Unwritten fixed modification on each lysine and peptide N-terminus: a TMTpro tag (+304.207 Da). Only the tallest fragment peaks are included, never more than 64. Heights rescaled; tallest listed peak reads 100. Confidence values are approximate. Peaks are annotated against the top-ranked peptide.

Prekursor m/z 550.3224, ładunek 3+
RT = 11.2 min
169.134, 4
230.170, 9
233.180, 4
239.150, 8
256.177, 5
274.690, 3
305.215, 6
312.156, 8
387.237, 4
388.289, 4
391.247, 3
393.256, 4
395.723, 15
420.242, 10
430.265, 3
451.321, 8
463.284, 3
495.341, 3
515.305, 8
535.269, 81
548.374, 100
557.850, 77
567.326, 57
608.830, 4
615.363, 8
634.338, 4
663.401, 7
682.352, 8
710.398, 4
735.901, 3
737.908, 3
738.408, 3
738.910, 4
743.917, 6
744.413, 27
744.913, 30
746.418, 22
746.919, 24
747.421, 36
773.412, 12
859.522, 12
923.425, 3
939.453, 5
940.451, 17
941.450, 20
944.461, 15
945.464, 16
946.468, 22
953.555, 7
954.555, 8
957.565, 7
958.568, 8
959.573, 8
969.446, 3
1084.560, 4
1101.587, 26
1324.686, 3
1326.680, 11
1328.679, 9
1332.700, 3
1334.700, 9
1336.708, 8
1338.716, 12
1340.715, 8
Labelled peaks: 548.37 y2, 535.27 b2, 557.85 y7 2+, 1101.59 b7, 395.72 b4 2+, 859.52 y5, 773.41 b4-NH3, 420.24 b1, 615.36 y8 2+, 451.32 y1, 312.16 int PVD, 663.40 y3, 305.22 whole tag, 256.18 int VR, 634.34 b3, 1084.56 b7-NH3, 274.69 y2 2+, 430.27 y5 2+
Putative peptide: DDVRPVDPK
How sure: firm
Other contenders: n/a
Mods: only the fixed ones | Theoretical neutral mass: 1647.9441 Da | Explained intensity: 44% | Protein match: Large ribosomal subunit protein bL12m (MNP1, P53163) | Residues: 45-53 | Observed mass: 1647.945 Da | Order not fixed by the main ion series: P5-V6

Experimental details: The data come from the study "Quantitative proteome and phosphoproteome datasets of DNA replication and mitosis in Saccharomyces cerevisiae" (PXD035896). Sample organism: Saccharomyces cerevisiae. Sample conditions: strain: W303; material: cells; genotype: wild type; medium: YEPD (yeast extract, peptone, glucose); method: TMT isobaric labelling. For digestion, trypsin was used. Fragmentation | HCD.